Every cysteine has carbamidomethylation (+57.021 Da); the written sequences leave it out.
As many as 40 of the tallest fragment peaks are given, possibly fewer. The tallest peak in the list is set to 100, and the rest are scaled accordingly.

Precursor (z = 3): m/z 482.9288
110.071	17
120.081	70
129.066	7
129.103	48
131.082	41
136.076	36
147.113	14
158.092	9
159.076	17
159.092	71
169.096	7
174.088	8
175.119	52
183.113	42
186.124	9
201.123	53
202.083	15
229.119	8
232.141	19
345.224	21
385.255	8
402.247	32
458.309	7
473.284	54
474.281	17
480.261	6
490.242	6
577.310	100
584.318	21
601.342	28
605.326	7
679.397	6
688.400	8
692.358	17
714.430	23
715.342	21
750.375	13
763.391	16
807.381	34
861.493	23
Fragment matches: y1 +R at 175.119, y2 +G at 232.141, y3 +L at 345.224, y4 +G at 402.247, y5 +A at 473.284, y6 +Q at 601.342, y7 +L at 714.430, y8 +F at 861.493, b2 +EV at 229.119, y1-NH3 at 158.092, y6-NH3 at 584.318, b6-H2O at 715.342, a2 at 201.123, internal AG at 129.066, imm. F at 120.081
Peptide candidates: {"EVNDKFLQAGLGR": "firm, 99%"}
Elemental formula: C63H103N19O20 | Mass error: +1.3 ppm | Explained intensity: 44% | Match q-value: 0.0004 | Species: Solanum lycopersicum | Observed mass: 1445.765 Da

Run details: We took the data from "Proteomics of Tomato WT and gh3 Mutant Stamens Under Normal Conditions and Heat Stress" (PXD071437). The sample comes from Solanum lycopersicum. Sample conditions: strain: Micro-Tom; material: stamens from 10 mm floral buds. The protease used was trypsin. Measurements were performed with Q Exactive as the instrument.